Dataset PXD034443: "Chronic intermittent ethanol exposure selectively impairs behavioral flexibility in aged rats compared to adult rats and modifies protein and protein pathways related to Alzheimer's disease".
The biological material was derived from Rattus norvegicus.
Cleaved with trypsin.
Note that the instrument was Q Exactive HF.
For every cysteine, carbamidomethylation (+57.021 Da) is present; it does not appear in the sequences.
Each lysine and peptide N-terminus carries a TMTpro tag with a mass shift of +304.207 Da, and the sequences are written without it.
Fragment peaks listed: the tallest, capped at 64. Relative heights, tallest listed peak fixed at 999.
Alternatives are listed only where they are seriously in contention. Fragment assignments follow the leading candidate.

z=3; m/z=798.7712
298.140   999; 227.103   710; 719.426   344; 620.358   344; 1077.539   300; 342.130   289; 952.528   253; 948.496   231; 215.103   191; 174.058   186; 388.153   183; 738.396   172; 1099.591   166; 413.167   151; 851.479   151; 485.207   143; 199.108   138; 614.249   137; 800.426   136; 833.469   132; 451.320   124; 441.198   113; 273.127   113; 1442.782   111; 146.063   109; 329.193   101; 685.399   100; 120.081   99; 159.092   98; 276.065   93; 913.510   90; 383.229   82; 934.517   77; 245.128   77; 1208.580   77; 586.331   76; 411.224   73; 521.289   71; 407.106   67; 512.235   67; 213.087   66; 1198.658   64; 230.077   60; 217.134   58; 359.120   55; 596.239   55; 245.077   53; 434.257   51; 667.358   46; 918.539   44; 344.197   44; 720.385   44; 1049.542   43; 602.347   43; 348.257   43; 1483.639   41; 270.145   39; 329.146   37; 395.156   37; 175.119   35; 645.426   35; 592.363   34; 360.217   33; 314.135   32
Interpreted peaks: [(175.119, "y1 +R"), (329.193, "y3 +PG"), (586.331, "y6 +GSI"), (685.399, "y7 +V"), (800.426, "y8 +D"), (913.510, "y9 +L"), (1099.591, "y10 +W"), (1198.658, "y11 +V"), (1442.782, "y13 +PF"), (667.358, "b4"), (738.396, "b5 +A"), (851.479, "b6 +I"), (952.528, "b7 +T"), (720.385, "b5-H2O"), (833.469, "b6-H2O"), (934.517, "b7-H2O"), (344.197, "int(PFV)"), (383.229, "int(AITP)"), (120.081, "immonium F"), (159.092, "immonium W")]
Candidate: SSTSAITPFVWLDVGSIPGR (prob. 0.99)
Calculated monoisotopic mass: 2393.2916 Da | Precursor mass error: +0.1 ppm | Intensity explained: 25% | Bond coverage: 12 of 19 | Protein: Beta-mannosidase (Manba, Q4FZV0) | Organism: Rattus norvegicus | Neutral mass: 2393.292 Da | Residues whose order the peaks leave open: S1-S4, P8-F9, G15-I17, P18-G19